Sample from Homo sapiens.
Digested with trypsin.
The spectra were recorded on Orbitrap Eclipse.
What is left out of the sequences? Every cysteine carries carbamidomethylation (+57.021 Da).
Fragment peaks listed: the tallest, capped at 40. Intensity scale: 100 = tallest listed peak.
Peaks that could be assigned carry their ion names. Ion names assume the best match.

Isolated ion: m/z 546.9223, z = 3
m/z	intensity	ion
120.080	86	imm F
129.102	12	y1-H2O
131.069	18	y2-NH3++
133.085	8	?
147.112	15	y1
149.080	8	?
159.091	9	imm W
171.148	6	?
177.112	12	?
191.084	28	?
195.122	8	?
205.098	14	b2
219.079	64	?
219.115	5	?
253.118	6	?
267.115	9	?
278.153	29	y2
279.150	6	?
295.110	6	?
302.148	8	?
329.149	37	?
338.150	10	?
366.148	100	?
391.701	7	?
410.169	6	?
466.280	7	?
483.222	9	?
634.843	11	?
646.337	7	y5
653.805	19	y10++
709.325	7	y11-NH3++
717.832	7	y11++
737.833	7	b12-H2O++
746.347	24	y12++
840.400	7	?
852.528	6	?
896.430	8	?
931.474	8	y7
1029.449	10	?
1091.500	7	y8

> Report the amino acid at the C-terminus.
Lysine, symbol K.

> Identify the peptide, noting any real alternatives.
FGQTNCWVRPDMK
How sure: near certain, 99%